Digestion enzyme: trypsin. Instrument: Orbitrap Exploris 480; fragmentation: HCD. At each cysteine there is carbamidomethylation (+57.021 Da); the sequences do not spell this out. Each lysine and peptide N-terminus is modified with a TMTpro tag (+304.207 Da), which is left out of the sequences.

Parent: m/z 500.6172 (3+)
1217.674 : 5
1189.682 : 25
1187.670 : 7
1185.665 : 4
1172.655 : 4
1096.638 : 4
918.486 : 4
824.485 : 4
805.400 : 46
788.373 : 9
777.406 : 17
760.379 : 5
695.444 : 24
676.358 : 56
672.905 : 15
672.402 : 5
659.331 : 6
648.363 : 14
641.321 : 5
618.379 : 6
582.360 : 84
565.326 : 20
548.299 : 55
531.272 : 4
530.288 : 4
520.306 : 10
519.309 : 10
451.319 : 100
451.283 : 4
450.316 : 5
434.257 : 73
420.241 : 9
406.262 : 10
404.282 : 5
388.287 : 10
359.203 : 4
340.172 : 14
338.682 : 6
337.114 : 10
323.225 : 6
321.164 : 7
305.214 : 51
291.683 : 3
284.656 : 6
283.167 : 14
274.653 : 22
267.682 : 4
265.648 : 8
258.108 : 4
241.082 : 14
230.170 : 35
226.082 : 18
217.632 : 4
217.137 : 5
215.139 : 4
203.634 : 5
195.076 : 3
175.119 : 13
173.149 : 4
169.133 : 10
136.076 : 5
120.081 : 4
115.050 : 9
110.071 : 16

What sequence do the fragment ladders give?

For precursor m/z 500.6172 and charge 3+: neutral mass 1498.830 Da.

With water plus a proton (19.018) as the starting point, the y ladder from the C-terminus reads:
y1 451.319: +432.301 = K(+304.21)
y2 582.360: +131.041 = M
y3 695.444: +113.084 = L/I
y4 824.485: +129.041 = E
From the last y ion to the intact peptide (MH+): 675.35 = residues left unassigned

b series, N-terminal residue first, counted from a proton (1.007):
b1 434.257: +433.250 = E with the terminal +304.21
b2 548.299: +114.042 = N
b3 676.358: +128.059 = Q
b4 805.400: +129.042 = E
b5 918.486: +113.086 = L/I
From the end of the b ladder to the whole peptide (MH+, less water): 563.34 = a gap that could be K(+304.21) + M

The match is the peptide ENQELMK. Its calculated mass is 1498.831 Da. These steps cannot tell L from I.

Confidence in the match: 99%
Ions assigned:
  258.108 int QE
  283.167 y2-NH3^2+
  291.683 y2^2+
  305.214 cleaved tag
  406.262 a1
  434.257 b1
  451.319 y1
  520.306 a2
  530.288 b2-H2O
  531.272 b2-NH3
  548.299 b2
  582.360 y2
  648.363 a3
  659.331 b3-NH3
  676.358 b3
  695.444 y3
  777.406 a4
  788.373 b4-NH3
  805.400 b4
  824.485 y4
  918.486 b5